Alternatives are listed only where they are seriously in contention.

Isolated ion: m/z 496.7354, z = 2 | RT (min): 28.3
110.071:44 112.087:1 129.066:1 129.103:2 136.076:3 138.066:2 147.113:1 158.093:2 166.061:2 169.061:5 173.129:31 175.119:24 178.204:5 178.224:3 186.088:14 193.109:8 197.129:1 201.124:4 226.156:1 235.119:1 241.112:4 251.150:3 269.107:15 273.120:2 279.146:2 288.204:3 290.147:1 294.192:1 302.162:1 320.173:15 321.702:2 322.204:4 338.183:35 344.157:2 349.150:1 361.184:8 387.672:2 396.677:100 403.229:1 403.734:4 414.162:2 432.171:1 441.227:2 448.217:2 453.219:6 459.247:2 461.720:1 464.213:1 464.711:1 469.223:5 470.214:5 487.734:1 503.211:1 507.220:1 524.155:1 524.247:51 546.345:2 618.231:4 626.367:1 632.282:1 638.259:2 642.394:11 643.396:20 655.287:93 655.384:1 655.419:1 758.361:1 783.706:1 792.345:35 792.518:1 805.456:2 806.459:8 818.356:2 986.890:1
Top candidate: SLHMYADR
Match confidence: 99%
Theoretical neutral mass: 991.4546 Da
Mass error: +1.7 ppm
Matched intensity: 78%
Cleavages seen: 7 of 7
Measured neutral mass: 991.456 Da
Residues whose order the peaks leave open: none
Fragment annotation: {"110.071": "H immonium", "112.087": "R-NH3 immonium", "136.076": "Y immonium", "158.093": "y1-NH3", "173.129": "a2", "175.119": "y1", "201.124": "b2", "241.112": "int(HM-CO)", "251.150": "int(LH)", "269.107": "int(HM)", "273.120": "y2-NH3", "290.147": "y2", "320.173": "b3-H2O", "338.183": "b3", "344.157": "y3-NH3", "361.184": "y3", "387.672": "y6-H2O^2", "396.677": "y6^2", "432.171": "int(HMY)", "441.227": "a4", "453.219": "y7^2", "469.223": "b4", "487.734": "precursor-H2O^2", "503.211": "int(HMYA)", "507.220": "y4-NH3", "524.247": "y4", "632.282": "b5", "638.259": "y5-NH3", "655.287": "y5", "792.345": "y6", "818.356": "b7"}

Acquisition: Sample from Macaca mulatta. Aged female rhesus monkeys received a cortical injury to the hand area of primary motor cortex and were given intravenous vehicle (PBS) or mesenchymal stromal cell-derived extracellular vesicles; brain tissue, CSF and plasma proteomes were profiled over time. These runs are depleted plasma collected 14 days after injury, before the second infusion, from six monkeys. enzyme=trypsin. Which instrument and fragmentation? Orbitrap Fusion Lumos and HCD.